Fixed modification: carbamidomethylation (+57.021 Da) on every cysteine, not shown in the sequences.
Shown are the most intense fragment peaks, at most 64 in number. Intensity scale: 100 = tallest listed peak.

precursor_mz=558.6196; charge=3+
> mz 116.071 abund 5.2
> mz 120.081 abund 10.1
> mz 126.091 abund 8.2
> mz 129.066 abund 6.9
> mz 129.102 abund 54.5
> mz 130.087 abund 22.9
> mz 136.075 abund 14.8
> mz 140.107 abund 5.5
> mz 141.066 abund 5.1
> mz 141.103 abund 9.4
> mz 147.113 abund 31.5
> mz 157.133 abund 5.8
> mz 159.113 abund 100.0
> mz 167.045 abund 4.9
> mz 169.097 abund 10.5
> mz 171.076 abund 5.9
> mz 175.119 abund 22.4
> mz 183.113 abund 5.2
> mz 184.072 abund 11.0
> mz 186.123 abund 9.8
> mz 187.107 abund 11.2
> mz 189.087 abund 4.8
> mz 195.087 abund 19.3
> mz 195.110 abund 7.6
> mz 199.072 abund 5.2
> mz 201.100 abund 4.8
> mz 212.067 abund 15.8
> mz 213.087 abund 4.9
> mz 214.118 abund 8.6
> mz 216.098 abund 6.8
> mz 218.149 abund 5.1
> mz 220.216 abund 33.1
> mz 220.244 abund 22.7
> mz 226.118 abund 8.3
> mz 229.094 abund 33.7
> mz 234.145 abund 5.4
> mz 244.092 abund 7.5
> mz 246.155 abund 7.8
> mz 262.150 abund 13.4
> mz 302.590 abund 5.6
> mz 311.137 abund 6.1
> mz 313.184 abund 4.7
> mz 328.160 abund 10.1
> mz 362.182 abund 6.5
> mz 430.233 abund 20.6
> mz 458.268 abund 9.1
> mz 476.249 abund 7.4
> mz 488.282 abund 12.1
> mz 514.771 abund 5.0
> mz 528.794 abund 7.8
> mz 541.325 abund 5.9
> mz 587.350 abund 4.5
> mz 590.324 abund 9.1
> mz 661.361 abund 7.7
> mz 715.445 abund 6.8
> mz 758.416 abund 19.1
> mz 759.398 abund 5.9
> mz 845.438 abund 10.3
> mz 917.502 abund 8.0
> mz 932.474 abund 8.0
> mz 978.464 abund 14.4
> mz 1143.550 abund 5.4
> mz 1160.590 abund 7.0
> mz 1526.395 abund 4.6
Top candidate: SVNNVNESDKVNNIK
How sure: 99%
Precursor mass error: -0.6 ppm
Share of listed intensity explained: 36%
Cleavages seen: 7 of 14
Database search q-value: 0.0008
From protein: Protein phosphatase PPM9, putative (PF3D7_0520100, C0H4F2)
Location: 21-35
Residues whose order the peaks leave open: S1-V2, N3-V5, N6-E7, S8-D9, N12-I14
Peak assignments: 129.102: y(1)-18; 130.087: y(1)-17; 147.113: y(1); 159.113: a(2); 169.097: b(2)-18; 187.107: b(2); 328.160: int VNN; 488.282: y(4); 514.771: y(9)-18^2+; 587.350: y(5); 715.445: y(6); 917.502: y(8); 1160.590: y(10)

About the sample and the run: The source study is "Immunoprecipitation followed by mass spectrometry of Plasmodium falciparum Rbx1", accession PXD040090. Organism of origin: Plasmodium falciparum 3D7. The sample: genotype: episomal PfRbx1-myc expression; treatment: Myc-Trap immunoprecipitation; extract: anti-Myc immunoprecipitate eluate. The protein sample was treated with trypsin for digestion. Fragmentation by HCD; spectra measured on Q Exactive HF.